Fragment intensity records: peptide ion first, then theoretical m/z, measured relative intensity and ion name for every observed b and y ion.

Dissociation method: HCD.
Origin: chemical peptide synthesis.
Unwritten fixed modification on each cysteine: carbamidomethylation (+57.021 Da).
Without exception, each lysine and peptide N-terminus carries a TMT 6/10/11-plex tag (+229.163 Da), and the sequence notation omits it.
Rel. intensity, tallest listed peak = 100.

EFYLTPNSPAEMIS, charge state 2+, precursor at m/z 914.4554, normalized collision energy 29
219.134 : 4 = y2
350.174 : 2 = y3
359.213 : 3 = b1
506.281 : 4 = b2
647.307 : 8 = y6
669.345 : 10 = b3
734.339 : 2 = y7
782.429 : 31 = b4
883.476 : 100 = b5
945.435 : 14 = y9
1046.482 : 3 = y10
1094.572 : 11 = b7
1181.604 : 35 = b8
1349.694 : 2 = b10
1478.736 : 5 = b11
1609.777 : 2 = b12

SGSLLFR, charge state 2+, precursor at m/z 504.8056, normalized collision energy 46
175.119 : 75 = y1
317.202 : 6 = b1
322.187 : 10 = y2
374.224 : 12 = b2
435.271 : 6 = y3
461.256 : 100 = b3
548.355 : 3 = y4
574.340 : 65 = b4
635.388 : 3 = y5
687.424 : 12 = b5
692.409 : 6 = y6

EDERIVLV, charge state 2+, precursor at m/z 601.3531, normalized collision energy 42
118.086 : 7 = y1
231.170 : 27 = y2
359.213 : 22 = b1
380.195 : 90 = b4++
436.737 : 21 = b5++
474.240 : 100 = b2
486.272 : 23 = b6++
542.814 : 8 = b7++
599.424 : 20 = y5
603.282 : 33 = b3
728.466 : 76 = y6
759.383 : 3 = b4
843.493 : 10 = y7
872.468 : 3 = b5
971.536 : 2 = b6

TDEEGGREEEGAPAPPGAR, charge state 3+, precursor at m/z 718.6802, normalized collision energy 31
175.119 : 28 = y1
249.145 : 8 = y5++
331.218 : 5 = b1
333.190 : 14 = y7++
400.230 : 5 = y4
446.245 : 42 = b2
487.741 : 21 = b7++
497.283 : 19 = y5
552.262 : 11 = b8++
568.320 : 3 = y6
575.287 : 19 = b3
616.783 : 33 = b9++
665.373 : 54 = y7
681.305 : 50 = b10++
697.345 : 4 = y14++
704.330 : 47 = b4
709.815 : 13 = b11++
725.855 : 64 = y15++
736.410 : 6 = y8
745.334 : 50 = b12++
790.377 : 35 = y16++
793.432 : 39 = y9
793.860 : 9 = b13++
818.373 : 5 = b6
829.379 : 100 = b14++
854.898 : 69 = y17++
877.905 : 5 = b15++
912.411 : 17 = y18++
922.474 : 22 = y10
954.942 : 9 = b17++
990.461 : 36 = b18++
1051.517 : 9 = y11
1180.559 : 12 = y12
1489.660 : 4 = b12

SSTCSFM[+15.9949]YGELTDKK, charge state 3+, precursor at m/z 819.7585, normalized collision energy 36
317.202 : 13 = b1
367.270 : 100 = y2++
376.276 : 20 = y1
404.234 : 10 = b2
424.784 : 11 = y3++
475.308 : 13 = y4++
505.282 : 10 = b3
531.850 : 24 = y5++
596.371 : 6 = y6++
624.882 : 17 = y7++
665.313 : 16 = b4
706.414 : 18 = y8++
733.534 : 21 = y2
752.345 : 27 = b5
779.931 : 2 = y9++
848.561 : 11 = y3
896.981 : 2 = y11++
899.413 : 31 = b6
949.608 : 23 = y4
976.997 : 2 = y12++
1027.521 : 2 = y13++
1041.500 : 4 = b14++
1046.448 : 9 = b7
1062.692 : 13 = y5
1071.037 : 2 = y14++
1191.735 : 6 = y6
1209.512 : 2 = b8
1248.756 : 17 = y7
1395.576 : 3 = b10
1411.820 : 8 = y8
1724.734 : 3 = b13